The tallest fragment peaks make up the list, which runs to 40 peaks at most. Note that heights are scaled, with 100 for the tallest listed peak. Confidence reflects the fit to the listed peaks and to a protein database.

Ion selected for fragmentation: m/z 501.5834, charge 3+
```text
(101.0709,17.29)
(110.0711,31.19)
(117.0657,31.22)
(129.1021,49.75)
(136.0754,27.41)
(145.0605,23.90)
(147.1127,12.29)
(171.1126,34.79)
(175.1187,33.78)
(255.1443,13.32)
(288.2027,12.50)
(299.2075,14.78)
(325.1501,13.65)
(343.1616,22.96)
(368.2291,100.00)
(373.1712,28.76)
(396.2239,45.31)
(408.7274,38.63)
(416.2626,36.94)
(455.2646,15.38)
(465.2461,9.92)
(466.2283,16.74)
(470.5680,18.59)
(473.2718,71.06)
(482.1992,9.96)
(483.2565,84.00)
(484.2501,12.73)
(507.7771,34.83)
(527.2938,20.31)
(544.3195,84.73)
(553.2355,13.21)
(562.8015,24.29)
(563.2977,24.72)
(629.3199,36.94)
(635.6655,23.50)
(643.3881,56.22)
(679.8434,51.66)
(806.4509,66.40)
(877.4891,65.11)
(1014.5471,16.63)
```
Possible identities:
  GSTDQHAYVQQLR - near certain
Calculated mass: 1501.7274 Da
Mass error: +0.7 ppm
Cleavages seen: 10 of 12
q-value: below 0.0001
Protein match: Glucose-6-phosphate isomerase (pgi, B2UNS2)
Residues: 339-351
Marked peaks: y1 (175.12), y2 (288.20), y3 (416.26), y4 (544.32), y5 (643.39), y6 (806.45), y7 (877.49), y8 (1014.55), y8++ (507.78), y10++ (629.32), y11++ (679.84), b2 (145.06), y4-NH3 (527.29), y9-NH3++ (563.30), a2 (117.07), int TDQH (482.20), Imm-Q (101.07), Imm-H (110.07), Imm-Y (136.08)

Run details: The sample originates from Akkermansia muciniphila ATCC BAA-835. Sample details: strain: MucT (ATCC BAA-835); material: cells; medium: basal medium; treatment: vehicle control; time: 21 h. The protein sample was treated with trypsin for digestion. Spectra from Orbitrap Exploris 480, fragmentation method HCD.